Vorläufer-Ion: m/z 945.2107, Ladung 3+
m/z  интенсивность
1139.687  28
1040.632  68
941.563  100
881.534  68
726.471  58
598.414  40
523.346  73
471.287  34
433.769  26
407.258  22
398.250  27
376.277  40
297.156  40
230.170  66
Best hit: [+229.1629]-IAALQSAGVVVSMSPAQLGSTIFK[+229.1629]
Estimated probability: 90%
Mods: a TMT 6/10/11-plex tag on the N-terminus and a TMT 6/10/11-plex tag on K24
Chemical formula: C122[13C]8H219N29[15N]2O36S
Calculated monoisotopic mass: 2832.6189 Da
Error: -3.0 ppm
Explained intensity: 80%
Bonds covered: 7 of 23
Source protein: Succinate--CoA ligase [ADP/GDP-forming] subunit alpha, mitochondrial (suclg1, Q66I58)
Protein positions: 293-316
Organism: Danio rerio
Precursor neutral mass: 2832.610 Da
Stretches of unproven order: I1-L4, S6-G8, V10-L18, G19-I22
Assignments: 230.170 -> whole tag, 297.156 -> int PAQ, 376.277 -> y1, 523.346 -> y2, 598.414 -> b4, 726.471 -> b5, 881.534 -> y6, 941.563 -> b8, 1040.632 -> b9

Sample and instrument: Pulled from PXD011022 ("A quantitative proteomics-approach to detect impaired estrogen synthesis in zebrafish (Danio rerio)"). Sample organism: Danio rerio. Sample conditions: material: testis; time: 21 days exposure. The protease used was trypsin. Instrument: Q Exactive.